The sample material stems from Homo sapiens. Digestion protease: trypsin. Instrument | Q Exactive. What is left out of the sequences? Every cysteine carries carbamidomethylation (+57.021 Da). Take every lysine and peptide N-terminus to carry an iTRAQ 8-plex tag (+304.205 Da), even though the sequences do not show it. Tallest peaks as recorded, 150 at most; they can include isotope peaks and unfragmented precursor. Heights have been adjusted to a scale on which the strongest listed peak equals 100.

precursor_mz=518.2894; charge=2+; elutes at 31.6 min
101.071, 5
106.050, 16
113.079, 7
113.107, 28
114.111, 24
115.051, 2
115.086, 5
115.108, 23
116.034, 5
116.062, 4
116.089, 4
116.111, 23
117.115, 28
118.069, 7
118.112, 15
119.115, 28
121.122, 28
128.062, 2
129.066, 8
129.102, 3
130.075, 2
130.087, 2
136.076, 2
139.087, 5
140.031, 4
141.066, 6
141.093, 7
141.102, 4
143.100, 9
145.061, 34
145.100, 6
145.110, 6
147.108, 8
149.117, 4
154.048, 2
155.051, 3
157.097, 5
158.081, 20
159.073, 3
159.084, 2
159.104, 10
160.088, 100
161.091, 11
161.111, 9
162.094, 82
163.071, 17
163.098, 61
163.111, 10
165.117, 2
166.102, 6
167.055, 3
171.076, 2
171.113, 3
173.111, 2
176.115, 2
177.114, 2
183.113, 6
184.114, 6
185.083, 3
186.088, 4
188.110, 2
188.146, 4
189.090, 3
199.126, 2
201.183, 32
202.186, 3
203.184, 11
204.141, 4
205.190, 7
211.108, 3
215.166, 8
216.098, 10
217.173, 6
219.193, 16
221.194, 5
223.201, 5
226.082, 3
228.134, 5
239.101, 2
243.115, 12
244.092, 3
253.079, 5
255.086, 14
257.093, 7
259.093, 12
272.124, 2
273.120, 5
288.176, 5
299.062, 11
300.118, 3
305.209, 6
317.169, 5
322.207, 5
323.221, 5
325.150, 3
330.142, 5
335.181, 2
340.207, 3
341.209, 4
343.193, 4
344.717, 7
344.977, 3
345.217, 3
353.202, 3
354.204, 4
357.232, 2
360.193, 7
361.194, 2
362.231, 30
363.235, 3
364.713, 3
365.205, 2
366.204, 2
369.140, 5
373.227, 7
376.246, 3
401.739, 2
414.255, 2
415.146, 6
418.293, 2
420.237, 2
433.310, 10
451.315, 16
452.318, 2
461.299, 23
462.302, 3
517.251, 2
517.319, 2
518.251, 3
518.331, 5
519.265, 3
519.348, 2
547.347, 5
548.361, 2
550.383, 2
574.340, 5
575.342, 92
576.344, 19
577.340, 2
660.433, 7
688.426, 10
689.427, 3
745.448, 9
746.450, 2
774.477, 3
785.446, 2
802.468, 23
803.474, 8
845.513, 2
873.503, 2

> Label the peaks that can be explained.
106.05 is y1 +S, 163.07 is y2 +G, 362.23 is b1 +G, 461.30 is b2 +V, 575.34 is b3 +N, 688.43 is b4 +I, 745.45 is b5 +G, 802.47 is b6 +G, 873.50 is b7 +A, 145.06 is y2-H2O, 216.10 is y3-H2O, 273.12 is y4-H2O, 330.14 is y5-H2O, 785.45 is b6-NH3, 433.31 is a2, 547.35 is a3, 660.43 is a4, 774.48 is a6, 845.51 is a7, 186.09 is int(GGA), 228.13 is int(IGG), 305.21 is cleaved tag, 113.11 is tag reporter, 114.11 is tag reporter, 115.11 is tag reporter, 116.11 is tag reporter, 117.12 is tag reporter, 118.11 is tag reporter, 119.12 is tag reporter, 121.12 is tag reporter, 363.24 is b1 M+1, 462.30 is b2 M+1, 576.34 is b3 M+1, 689.43 is b4 M+1, 746.45 is b5 M+1, 803.47 is b6 M+1

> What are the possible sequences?
GVNIGGAGS, probability 99%

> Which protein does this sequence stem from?
Cysteine-rich protein 2 (CRIP2, P52943), residues 66 to 74.

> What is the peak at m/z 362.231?
mz=362.231; ion=b1; description=the first residue (G), charge 1+

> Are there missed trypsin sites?
There are none.